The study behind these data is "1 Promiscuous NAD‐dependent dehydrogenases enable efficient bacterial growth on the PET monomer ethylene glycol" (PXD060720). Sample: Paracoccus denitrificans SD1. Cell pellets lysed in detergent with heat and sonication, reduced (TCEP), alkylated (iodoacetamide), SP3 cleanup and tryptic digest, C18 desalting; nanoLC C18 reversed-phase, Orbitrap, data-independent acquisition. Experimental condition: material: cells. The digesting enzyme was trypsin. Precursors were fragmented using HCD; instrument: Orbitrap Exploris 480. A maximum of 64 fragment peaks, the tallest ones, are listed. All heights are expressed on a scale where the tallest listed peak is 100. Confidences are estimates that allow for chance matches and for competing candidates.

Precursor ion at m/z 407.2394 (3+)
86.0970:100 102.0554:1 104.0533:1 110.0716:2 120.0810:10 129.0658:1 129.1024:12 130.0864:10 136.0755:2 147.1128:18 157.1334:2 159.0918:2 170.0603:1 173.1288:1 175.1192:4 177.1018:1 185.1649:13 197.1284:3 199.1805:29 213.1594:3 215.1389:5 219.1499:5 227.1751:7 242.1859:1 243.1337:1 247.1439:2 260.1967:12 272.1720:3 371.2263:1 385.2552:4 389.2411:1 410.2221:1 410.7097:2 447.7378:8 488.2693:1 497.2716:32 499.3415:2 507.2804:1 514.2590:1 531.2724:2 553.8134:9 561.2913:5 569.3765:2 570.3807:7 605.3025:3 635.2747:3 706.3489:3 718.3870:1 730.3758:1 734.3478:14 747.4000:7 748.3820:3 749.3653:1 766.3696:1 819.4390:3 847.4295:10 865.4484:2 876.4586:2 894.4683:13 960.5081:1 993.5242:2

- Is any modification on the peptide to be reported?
  The answer is no.

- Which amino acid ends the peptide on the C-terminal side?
  It is lysine (K).

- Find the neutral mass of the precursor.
  1218.696 Da, obtained as 3 × (m/z − 1.00728).

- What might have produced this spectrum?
  IIVFSRDELK
Conf.: 99%

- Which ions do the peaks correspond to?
  86.10 is immonium L/I | 102.06 is immonium E | 120.08 is immonium F | 129.10 is y1-H2O | 130.09 is y1-NH3 | 147.11 is y1 | 185.16 is IV-CO internal | 199.18 is a2 | 213.16 is IV internal | 215.14 is EL-CO internal | 219.15 is VF-CO internal | 227.18 is b2 | 242.19 is y2-H2O | 243.13 is EL internal | 247.14 is VF internal | 260.20 is y2 | 371.23 is y3-H2O | 389.24 is y3 | 447.74 is y7²⁺ | 488.27 is y8-H2O²⁺ | 497.27 is y8²⁺ | 514.26 is RDEL internal | 553.81 is y9²⁺ | 730.38 is y6-NH3 | 747.40 is y6 | 876.46 is y7-H2O | 894.47 is y7 | 960.51 is b8

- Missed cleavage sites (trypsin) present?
  Number missed: 1, directly after R6.

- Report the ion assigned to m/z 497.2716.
  What appears at m/z 497.2716 is y8²⁺, namely the last 8 residues (VFSRDELK), charge 2+.